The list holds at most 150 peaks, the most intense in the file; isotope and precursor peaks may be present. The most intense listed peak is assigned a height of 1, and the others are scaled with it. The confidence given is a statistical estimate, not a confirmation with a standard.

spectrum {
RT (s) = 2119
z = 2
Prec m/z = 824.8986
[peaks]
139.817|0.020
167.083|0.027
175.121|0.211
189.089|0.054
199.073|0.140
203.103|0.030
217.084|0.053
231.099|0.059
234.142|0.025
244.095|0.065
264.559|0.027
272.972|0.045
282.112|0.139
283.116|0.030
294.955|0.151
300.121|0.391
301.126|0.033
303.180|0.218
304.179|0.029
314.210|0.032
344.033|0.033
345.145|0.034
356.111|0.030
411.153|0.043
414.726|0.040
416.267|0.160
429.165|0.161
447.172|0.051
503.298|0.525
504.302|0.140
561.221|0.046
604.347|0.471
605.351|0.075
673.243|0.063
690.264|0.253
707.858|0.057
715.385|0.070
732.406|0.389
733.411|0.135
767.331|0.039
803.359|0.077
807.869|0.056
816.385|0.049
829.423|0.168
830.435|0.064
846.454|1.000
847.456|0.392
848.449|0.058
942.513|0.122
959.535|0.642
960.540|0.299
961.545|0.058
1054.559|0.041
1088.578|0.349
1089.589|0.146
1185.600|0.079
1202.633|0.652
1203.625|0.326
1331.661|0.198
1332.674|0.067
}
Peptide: DTTENELNQTSLQR
Assignment confidence: 99%
Calculated mass: 1647.7700 Da | Explained intensity: 86% | Source protein: Baculoviral IAP repeat-containing protein 8 (BIRC8, Q96P09) | Position in protein: 159-172 | Observed mass: 1647.783 Da
What each peak is: y1 = 175.121 | a2 = 189.089 | b2-H2O = 199.073 | internal-TT = 203.103 | b2 = 217.084 | internal-TE = 231.099 | internal-EN = 244.095 | b3-H2O = 300.121 | b3-H2O M+1 = 301.126 | y2 = 303.180 | internal-TEN = 345.145 | y7-H2O++ = 414.726 | y3 = 416.267 | b4-H2O = 429.165 | b4 = 447.172 | y4 = 503.298 | y4 M+1 = 504.302 | b5 = 561.221 | y5 = 604.347 | y5 M+1 = 605.351 | b6-NH3 = 673.243 | b6 = 690.264 | y12-H2O++ = 707.858 | y6-NH3 = 715.385 | y6 = 732.406 | y6 M+1 = 733.411 | precursor-NH3++ = 816.385 | y7-NH3 = 829.423 | y7 = 846.454 | y7 M+1 = 847.456 | y8-NH3 = 942.513 | y8 = 959.535 | y8 M+1 = 960.540 | y8 M+2 = 961.545 | y9 = 1088.578 | y9 M+1 = 1089.589 | y10-NH3 = 1185.600 | y10 = 1202.633 | y11 = 1331.661 | y11 M+1 = 1332.674

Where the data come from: The origin of the sample is Homo sapiens. The peptides come from proteins digested with trypsin. Precursor fragmentation: HCD.